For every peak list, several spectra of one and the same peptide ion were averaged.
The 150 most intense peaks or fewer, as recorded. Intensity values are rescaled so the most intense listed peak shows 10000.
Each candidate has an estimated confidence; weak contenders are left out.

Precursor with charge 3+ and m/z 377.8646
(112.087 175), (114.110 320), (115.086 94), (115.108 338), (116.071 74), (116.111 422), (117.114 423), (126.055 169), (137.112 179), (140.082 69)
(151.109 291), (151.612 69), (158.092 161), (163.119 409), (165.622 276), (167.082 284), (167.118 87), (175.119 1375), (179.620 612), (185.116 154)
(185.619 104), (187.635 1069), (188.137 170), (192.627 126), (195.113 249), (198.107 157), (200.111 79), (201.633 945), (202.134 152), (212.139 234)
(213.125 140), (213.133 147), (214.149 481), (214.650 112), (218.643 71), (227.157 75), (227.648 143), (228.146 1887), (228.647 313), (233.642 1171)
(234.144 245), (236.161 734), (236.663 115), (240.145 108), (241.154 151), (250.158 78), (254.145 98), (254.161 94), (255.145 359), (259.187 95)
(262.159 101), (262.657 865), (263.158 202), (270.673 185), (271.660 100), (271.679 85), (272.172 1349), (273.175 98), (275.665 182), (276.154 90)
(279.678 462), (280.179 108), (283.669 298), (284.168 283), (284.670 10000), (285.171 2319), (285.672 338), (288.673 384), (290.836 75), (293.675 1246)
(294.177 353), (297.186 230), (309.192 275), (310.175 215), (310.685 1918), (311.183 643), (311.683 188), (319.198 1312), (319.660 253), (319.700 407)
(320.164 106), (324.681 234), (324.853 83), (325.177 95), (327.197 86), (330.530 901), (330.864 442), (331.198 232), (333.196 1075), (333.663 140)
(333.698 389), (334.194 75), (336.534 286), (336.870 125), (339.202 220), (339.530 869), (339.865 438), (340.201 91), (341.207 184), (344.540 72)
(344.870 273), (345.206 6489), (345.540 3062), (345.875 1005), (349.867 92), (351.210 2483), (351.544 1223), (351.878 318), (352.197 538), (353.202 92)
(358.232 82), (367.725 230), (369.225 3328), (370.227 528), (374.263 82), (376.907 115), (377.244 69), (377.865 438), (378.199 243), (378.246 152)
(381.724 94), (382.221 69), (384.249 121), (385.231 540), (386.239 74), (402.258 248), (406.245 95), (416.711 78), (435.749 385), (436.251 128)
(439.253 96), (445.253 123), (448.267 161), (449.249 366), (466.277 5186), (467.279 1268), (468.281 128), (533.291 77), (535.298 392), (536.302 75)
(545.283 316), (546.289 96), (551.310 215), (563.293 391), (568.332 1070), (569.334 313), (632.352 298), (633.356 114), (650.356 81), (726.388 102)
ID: [+144.1021]-RTPS[+79.9663]PPPR (90%)
Backbone bonds with an ion: 7 of 7
Order not shown by the fragments: none
Peaks accounted for: 112.087 [R-NH3 immonium]; 114.110 [reporter]; 115.108 [reporter]; 116.111 [reporter]; 117.114 [reporter]; 151.109 [b1^2+]; 151.612 [b1^2+ M+1]; 158.092 [y1-NH3]; 167.118 [int(PP-CO)]; 175.119 [y1]; 185.116 [y3^2+]; 192.627 [b2-H2O^2+]; 195.113 [int(PP)]; 201.633 [b2^2+]; 202.134 [b2^2+ M+1]; 233.642 [y4^2+]; 234.144 [y4^2+ M+1]; 241.154 [b3-H2O^2+]; 250.158 [b3^2+]; 254.161 [y2-H2O]; 255.145 [y2-NH3]; 272.172 [y2]; 273.175 [y2 M+1]; 284.670 [b4-H3PO4^2+]; 285.171 [b4-H3PO4^2+ M+1]; 285.672 [b4-H3PO4^2+ M+2]; 333.196 [b5-H3PO4^2+]; 333.698 [b5-H3PO4^2+ M+1]; 334.194 [b5-H3PO4^2+ M+2]; 345.206 [precursor-H3PO4^3+]; 345.540 [precursor-H3PO4^3+ M+1]; 345.875 [precursor-H3PO4^3+ M+2]; 351.210 [y3-H2O]; 352.197 [y3-NH3]; 353.202 [y3-NH3 M+1]; 369.225 [y3]; 370.227 [y3 M+1]; 374.263 [a2]; 377.865 [precursor^3+]; 378.199 [precursor^3+ M+1]; 381.724 [b6-H3PO4^2+]; 382.221 [b6-H3PO4^2+ M+1]; 384.249 [b2-H2O]; 385.231 [b2-NH3]; 386.239 [b2-NH3 M+1]; 402.258 [b2]; 448.267 [y4-H2O]; 449.249 [y4-NH3]; 466.277 [y4]; 467.279 [y4 M+1]; 468.281 [y4 M+2]; 535.298 [y5-H3PO4]; 536.302 [y5-H3PO4 M+1]; 568.332 [b4-H3PO4]; 569.334 [b4-H3PO4 M+1]; 632.352 [y6-H3PO4]; 633.356 [y6-H3PO4 M+1]

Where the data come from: Species sampled: Mus musculus. The fragments were produced by HCD.